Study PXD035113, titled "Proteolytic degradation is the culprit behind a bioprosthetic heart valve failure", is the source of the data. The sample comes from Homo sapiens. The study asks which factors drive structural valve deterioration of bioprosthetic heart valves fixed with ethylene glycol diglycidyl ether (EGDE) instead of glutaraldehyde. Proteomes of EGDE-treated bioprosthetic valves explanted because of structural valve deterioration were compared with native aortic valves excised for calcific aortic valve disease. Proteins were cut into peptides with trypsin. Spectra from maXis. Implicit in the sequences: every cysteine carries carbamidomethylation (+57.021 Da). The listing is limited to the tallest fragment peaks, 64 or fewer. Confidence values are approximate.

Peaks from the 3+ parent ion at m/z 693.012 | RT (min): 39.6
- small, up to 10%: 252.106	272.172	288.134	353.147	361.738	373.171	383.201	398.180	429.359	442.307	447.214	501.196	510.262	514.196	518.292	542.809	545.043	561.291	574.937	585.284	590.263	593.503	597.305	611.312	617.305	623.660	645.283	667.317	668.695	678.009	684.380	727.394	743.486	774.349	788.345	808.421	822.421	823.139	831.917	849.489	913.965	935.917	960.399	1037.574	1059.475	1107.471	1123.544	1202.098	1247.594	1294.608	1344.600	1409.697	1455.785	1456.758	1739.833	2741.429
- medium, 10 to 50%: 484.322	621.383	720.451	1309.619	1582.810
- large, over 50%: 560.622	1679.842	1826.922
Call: SYFPESW(diox)LWEVHLVPR
Conf.: favoured, 80%
Fragment ions: 272.172 -> y2 | 484.322 -> y4 | 518.292 -> y8++ | 560.622 -> y13+++ | 621.383 -> y5 | 645.283 -> PESW(diox)L internal | 720.451 -> y6 | 727.394 -> y11++ | 788.345 -> b12-H2O++ | 831.917 -> y13-NH3++ | 849.489 -> y7 | 913.965 -> y14++ | 1582.810 -> y12 | 1679.842 -> y13 | 1826.922 -> y14